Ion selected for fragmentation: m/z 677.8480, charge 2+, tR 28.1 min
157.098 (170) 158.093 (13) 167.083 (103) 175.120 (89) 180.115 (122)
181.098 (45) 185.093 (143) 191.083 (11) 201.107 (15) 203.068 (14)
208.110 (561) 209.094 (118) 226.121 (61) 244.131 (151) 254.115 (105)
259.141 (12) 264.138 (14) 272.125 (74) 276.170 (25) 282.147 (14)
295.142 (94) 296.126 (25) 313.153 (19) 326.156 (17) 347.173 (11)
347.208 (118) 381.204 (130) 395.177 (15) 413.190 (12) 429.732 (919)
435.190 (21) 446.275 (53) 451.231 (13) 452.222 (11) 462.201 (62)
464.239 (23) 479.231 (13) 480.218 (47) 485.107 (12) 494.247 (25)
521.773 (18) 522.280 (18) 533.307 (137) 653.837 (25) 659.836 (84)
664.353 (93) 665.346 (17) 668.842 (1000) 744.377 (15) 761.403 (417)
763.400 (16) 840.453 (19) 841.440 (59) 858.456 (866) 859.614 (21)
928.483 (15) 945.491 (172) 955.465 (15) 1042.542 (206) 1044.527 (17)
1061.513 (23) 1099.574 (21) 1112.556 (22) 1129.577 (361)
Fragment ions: 175.12 = y_1; 276.17 = y_2; 347.21 = y_3; 446.28 = y_4; 533.31 = y_5; 664.35 = y_6; 761.40 = y_7; 381.20 = y_7++; 858.46 = y_8; 429.73 = y_8++; 945.49 = y_9; 1042.54 = y_10; 521.77 = y_10++; 1129.58 = y_11; 226.12 = b_2; 313.15 = b_3; 158.09 = y_1-NH3; 259.14 = y_2-NH3; 744.38 = y_7-NH3; 840.45 = y_8-H2O; 464.24 = y_9-H2O++; 1112.56 = y_11-NH3; 208.11 = b_2-H2O; 209.09 = b_2-NH3; 295.14 = b_3-H2O; 296.13 = b_3-NH3; 479.23 = b_5-H2O; 480.22 = b_5-NH3; 1061.51 = b_11-H2O; 668.84 = precursor-H2O++; 157.10 = PS-CO internal; 167.08 = PS-H2O internal; 185.09 = PS internal; 254.12 = SPS-H2O internal; 264.14 = PSP-H2O internal; 272.13 = SPS internal; 282.15 = PSP internal; 326.16 = PPM internal; 413.19 = SPPM internal
Interpretation: QPSPSPPMSVATR
ID confidence: 0.99
Theoretical neutral mass: 1353.6711 Da
Precursor error: +7.6 ppm
Share of listed intensity explained: 88%
Protein match: Zinc finger matrin-type protein 3 (ZMAT3, Q9HA38)
Position in protein: 14-26
Organism: Homo sapiens
Residues the ladder does not order: Q1-P2

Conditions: The sample under study is from Homo sapiens. enzyme=trypsin. Fragmentation = HCD.